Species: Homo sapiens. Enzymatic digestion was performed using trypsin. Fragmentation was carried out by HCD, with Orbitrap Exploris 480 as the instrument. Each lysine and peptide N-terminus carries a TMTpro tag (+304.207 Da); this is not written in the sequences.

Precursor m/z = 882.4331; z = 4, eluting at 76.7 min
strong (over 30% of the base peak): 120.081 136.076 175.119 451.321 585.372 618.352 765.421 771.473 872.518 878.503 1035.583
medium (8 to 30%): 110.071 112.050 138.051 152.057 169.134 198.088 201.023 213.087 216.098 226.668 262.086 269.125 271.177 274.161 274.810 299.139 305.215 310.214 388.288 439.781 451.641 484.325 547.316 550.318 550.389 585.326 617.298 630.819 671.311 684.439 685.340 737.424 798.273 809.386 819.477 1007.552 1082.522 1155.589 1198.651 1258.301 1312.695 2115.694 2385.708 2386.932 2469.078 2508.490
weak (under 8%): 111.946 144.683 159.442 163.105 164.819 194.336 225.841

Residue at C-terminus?
Arginine (R).

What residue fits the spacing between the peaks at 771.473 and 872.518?
The spacing comes out at 101.045. That corresponds to threonine (T), residue mass 101.048.

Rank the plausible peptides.
NQAFIEM(+15.99)NTEEAANTMVNYYTSVTPVLR
Confidence in the match: fairly confident
Lower-ranked matches: NQAFIEMNTEEAANTM(+15.99)VNYYTSVTPVLR, doubtful
Too few site-determining ions to place the modification firmly.

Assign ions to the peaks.
765.421 [b4], 618.352 [b3], 872.518 [y8], 136.076 [Y immonium], 120.081 [F immonium], 878.503 [b5], 1035.583 [y9], 771.473 [y7], 175.119 [y1], 585.372 [y5], 484.325 [y4], 547.316 [b2], 684.439 [y6], 305.215 [cleaved tag], 1007.552 [b6], 1312.695 [y11], 216.098 [NT internal], 271.177 [y2-NH3], 1198.651 [y10], 198.088 [NT-H2O internal], 737.424 [a4], 262.086 [M(+15.99)N internal], 310.214 [PVL internal]

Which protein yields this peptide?
Polypyrimidine tract-binding protein 1 (PTBP1, P26599), residues 95 to 122.

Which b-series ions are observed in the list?
b2, b3, b4, b5 and b6.

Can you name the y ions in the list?
y1, y4, y5, y6, y7, y8, y9, y10 and y11.

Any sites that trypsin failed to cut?
None were missed.